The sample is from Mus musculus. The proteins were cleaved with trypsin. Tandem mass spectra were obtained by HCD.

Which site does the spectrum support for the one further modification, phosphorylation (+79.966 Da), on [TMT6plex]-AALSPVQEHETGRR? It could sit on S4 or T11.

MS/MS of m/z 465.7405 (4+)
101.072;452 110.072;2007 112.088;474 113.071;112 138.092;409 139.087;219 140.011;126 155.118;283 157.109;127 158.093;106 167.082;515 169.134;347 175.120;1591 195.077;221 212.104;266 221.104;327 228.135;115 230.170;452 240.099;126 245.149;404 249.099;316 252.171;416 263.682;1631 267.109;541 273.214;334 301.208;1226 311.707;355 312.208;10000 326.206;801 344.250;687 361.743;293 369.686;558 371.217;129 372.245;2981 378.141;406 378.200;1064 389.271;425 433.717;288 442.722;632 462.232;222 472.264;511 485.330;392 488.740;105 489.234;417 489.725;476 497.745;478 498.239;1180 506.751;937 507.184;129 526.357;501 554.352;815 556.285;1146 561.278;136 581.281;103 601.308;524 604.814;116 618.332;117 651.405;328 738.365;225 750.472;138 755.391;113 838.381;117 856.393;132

The ion evidence from y6^2+ at 378.200, y8^2+ at 506.751 and y9^2+ at 556.285 matches a modified S4 and not a modification on T11. The modified residue is S4: [TMT6plex]-AALS[Phospho]PVQEHETGRR.

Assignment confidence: secure
Fragment assignments: 101.072 (imm Q), 110.072 (imm H), 112.088 (imm R-NH3), 157.109 (y1-H2O), 158.093 (y1-NH3), 175.120 (y1), 228.135 (VQ internal), 230.170 (intact tag), 245.149 (y4^2+), 249.099 (EH-H2O internal), 267.109 (EH internal), 273.214 (a1), 301.208 (b1), 344.250 (a2), 369.686 (y6-NH3^2+), 371.217 (y3-NH3), 372.245 (b2), 378.141 (LS[Phospho]P internal), 378.200 (y6^2+), 433.717 (y7-H2O^2+), 442.722 (y7^2+), 472.264 (y4-NH3), 485.330 (b3), 497.745 (y8-H2O^2+), 498.239 (y8-NH3^2+), 506.751 (y8^2+), 554.352 (b4-H3PO4), 556.285 (y9^2+), 601.308 (y5-NH3), 604.814 (y10^2+), 618.332 (y5), 651.405 (b5-H3PO4), 738.365 (y6-NH3), 750.472 (b6-H3PO4), 755.391 (y6)